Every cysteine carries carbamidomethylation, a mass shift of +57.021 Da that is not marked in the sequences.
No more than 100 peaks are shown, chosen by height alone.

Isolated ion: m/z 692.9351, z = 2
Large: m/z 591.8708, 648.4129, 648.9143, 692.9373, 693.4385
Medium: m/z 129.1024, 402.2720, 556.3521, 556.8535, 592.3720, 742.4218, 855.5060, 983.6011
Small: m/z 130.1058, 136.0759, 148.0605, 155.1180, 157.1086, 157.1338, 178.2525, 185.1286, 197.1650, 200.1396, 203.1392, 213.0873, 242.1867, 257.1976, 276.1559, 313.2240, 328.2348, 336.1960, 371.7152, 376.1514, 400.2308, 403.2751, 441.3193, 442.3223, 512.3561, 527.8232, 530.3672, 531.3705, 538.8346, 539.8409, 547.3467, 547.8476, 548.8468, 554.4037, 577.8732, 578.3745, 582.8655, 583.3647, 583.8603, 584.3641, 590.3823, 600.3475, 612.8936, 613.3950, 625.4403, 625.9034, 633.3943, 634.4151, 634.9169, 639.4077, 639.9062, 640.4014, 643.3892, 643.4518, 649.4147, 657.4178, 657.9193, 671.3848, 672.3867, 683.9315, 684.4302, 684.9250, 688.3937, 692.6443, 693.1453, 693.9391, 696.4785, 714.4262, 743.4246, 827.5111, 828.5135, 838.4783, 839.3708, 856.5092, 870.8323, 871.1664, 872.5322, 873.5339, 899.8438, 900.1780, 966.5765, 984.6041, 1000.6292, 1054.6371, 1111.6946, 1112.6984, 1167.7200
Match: RSGVSLAALKKALA [99%]
Modifications: none | Chemical formula: C61H113N19O17 | Monoisotopic mass: 1383.8562 Da | Precursor mass error: -0.4 ppm
Peaks accounted for: y2-H2O = 185.1286 | internal-KA = 200.1396 | y2 = 203.1392 | internal-LK = 242.1867 | internal-KK = 257.1976 | internal-ALK = 313.2240 | internal-KKA = 328.2348 | b7 2+ = 336.1960 | b8 2+ = 371.7152 | b4 = 400.2308 | y4 = 402.2720 | y4 M+1 = 403.2751 | internal-ALKK = 441.3193 | internal-ALKK M+1 = 442.3223 | y5 = 530.3672 | y5 M+1 = 531.3705 | b11-H2O 2+ = 547.3467 | b11-H2O 2+ M+1 = 547.8476 | b11 2+ = 556.3521 | b11 2+ M+1 = 556.8535 | b12-H2O 2+ = 582.8655 | b12-H2O 2+ M+1 = 583.3647 | b12 2+ = 591.8708 | b12 2+ M+1 = 592.3720 | b6 = 600.3475 | b13-H2O 2+ = 639.4077 | b13-H2O 2+ M+1 = 639.9062 | a7 = 643.3892 | y6 = 643.4518 | b13 2+ = 648.4129 | b13 2+ M+1 = 648.9143 | b13 2+ M+2 = 649.4147 | b7 = 671.3848 | b7 M+1 = 672.3867 | parent-H2O 2+ = 683.9315 | parent-NH3 2+ = 684.4302 | parent 2+ = 692.9373 | parent 2+ M+1 = 693.4385 | parent 2+ M+2 = 693.9391 | a8 = 714.4262 | b8 = 742.4218 | b8 M+1 = 743.4246 | a9 = 827.5111 | a9 M+1 = 828.5135 | b9-NH3 = 838.4783 | b9 = 855.5060 | b9 M+1 = 856.5092 | b10-NH3 = 966.5765 | b10 = 983.6011 | b10 M+1 = 984.6041 | b11 = 1111.6946 | b11 M+1 = 1112.6984

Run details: The sample originates from Homo sapiens. Sample conditions: material: cell lysate affinity pull-down; extract: anti-HA pull-down. Protease: Glu-C. Instrument: Orbitrap Fusion Lumos (fragmentation by HCD).